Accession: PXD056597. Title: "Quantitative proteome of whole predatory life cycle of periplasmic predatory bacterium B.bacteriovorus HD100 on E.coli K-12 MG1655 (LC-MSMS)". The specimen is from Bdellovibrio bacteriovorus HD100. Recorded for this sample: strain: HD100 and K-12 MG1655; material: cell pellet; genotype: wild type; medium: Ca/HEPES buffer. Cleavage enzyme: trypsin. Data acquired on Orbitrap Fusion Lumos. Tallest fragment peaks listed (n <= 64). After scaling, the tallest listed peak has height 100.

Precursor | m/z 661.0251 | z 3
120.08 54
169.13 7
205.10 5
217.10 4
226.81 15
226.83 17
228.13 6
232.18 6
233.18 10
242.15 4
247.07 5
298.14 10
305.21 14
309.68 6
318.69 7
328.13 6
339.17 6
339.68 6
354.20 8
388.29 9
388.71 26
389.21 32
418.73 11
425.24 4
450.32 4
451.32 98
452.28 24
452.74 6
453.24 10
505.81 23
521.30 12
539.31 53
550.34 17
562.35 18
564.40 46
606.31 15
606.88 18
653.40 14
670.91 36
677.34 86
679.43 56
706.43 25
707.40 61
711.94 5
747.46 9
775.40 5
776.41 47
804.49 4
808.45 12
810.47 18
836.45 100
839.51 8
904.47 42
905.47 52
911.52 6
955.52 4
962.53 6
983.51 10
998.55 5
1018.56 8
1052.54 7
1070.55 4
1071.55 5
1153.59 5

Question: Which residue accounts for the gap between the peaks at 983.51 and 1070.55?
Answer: Here the gap is 87.04, a match for serine (S) with its residue mass of 87.03.

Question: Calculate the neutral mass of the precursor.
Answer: Using (m/z − 1.00728) × 3, the mass is 1980.053 Da.

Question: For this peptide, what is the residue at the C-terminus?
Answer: Lysine, symbol K.

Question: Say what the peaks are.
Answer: 120.08 [F immonium], 247.07 [internal-MD], 298.14 [internal-PAE], 305.21 [cleaved tag], 451.32 [y1], 452.28 [b1], 521.30 [b2-H2O], 539.31 [b2], 564.40 [y2], 679.43 [y3], 707.40 [b4], 808.45 [a5], 810.47 [y4], 836.45 [b5], 911.52 [y5], 955.52 [a6], 983.51 [b6], 998.55 [y6], 1052.54 [b7-H2O], 1070.55 [b7], 1153.59 [b8-H2O]

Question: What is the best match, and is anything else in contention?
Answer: (+304.21)-FSPAEFSTMDLK(+304.21), 99%

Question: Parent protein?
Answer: Uncharacterized protein (Bd1012, Q6MP53), residues 1171 to 1182.

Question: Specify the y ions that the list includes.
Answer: y1, y2, y3, y4, y5 and y6.

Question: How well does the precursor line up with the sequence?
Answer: The error is +0.6 ppm, given a calculated m/z of 661.0247.